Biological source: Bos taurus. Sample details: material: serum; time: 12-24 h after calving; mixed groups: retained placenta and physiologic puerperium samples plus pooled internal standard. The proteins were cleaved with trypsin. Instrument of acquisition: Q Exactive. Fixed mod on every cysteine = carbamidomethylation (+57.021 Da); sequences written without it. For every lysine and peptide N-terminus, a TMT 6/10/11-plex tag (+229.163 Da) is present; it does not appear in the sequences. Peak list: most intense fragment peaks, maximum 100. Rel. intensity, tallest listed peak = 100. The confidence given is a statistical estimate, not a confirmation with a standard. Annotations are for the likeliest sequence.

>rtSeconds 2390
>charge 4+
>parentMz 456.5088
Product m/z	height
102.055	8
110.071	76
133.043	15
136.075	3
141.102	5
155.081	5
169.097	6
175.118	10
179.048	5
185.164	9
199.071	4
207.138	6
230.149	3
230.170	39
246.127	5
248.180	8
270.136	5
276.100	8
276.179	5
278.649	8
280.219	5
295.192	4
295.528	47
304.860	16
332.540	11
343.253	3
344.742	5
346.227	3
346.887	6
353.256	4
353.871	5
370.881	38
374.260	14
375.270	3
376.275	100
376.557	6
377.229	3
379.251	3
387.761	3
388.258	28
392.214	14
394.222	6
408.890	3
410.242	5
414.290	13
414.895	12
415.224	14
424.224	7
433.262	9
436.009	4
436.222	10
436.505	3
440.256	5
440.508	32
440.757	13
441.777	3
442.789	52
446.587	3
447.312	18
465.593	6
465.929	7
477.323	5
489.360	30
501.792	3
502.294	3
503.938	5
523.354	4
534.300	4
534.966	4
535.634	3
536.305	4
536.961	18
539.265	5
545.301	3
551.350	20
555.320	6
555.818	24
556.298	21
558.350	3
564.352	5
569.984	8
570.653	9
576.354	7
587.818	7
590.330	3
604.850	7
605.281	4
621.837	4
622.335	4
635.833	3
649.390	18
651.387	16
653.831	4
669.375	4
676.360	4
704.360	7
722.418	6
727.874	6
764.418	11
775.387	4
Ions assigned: 376.275 is y1 | 489.360 is y2 | 649.390 is y3 | 764.418 is y4 | 344.742 is b2²⁺ | 388.258 is b3²⁺ | 304.860 is b4³⁺ | 353.871 is b5³⁺ | 587.818 is b6²⁺ | 392.214 is b6³⁺ | 379.251 is b3-H2O²⁺ | 440.508 is precursor-CH4SO⁴⁺ | 110.071 is Imm-H | 133.043 is Imm-C(cam) | 230.170 is tag ion | 440.757 is precursor-CH4SO⁴⁺ iso1
Best candidate: KTSHM[Oxidation]DCIK
ID confidence: 0.45
Next best: KTSH[Oxidation]MDCIK 0.15
Too few site-determining ions to place the modification firmly.